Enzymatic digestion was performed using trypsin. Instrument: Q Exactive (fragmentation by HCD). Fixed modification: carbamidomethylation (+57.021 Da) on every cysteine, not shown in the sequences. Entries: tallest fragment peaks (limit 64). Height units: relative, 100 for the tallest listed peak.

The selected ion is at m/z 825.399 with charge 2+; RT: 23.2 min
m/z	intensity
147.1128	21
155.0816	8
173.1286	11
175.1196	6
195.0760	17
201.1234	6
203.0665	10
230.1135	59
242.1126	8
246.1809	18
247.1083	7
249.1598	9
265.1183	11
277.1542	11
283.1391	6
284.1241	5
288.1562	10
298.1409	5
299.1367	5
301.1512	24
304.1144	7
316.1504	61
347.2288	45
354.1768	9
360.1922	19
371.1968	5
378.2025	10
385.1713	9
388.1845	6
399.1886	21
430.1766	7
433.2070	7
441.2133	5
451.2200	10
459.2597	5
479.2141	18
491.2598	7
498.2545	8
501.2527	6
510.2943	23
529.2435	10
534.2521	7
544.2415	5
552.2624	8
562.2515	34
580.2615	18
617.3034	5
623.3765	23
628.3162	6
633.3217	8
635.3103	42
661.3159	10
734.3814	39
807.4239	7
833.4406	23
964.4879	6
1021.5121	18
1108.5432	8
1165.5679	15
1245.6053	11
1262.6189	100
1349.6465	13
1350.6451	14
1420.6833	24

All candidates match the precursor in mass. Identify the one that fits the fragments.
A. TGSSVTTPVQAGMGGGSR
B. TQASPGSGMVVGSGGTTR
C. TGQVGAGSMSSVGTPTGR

Chosen: B (TQASPGSGMVVGSGGTTR). Matched b and y ions: 2 for A, 15 for B and 1 for C.

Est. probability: 99%
Peak identities: 1262.6189 is y14, 230.1135 is b2, 635.3103 is y7, 734.3814 is y8, 1420.6833 is y16, 301.1512 is b3, 833.4406 is y9, 360.1922 is y3-NH3, 1021.5121 is y11, 1165.5679 is y13, 1350.6451 is y15 M+1, 1349.6465 is y15, 1245.6053 is y14-NH3, 529.2435 is internal PGSGMV, 1108.5432 is y12, 155.0816 is internal PG, 242.1126 is internal SPG, 430.1766 is internal PGSGM, 491.2598 is y5, 283.1391 is b3-H2O, 964.4879 is y10, 175.1196 is y1, 388.1845 is b4, 299.1367 is internal PGSG, 617.3034 is y7-H2O, 284.1241 is b3-NH3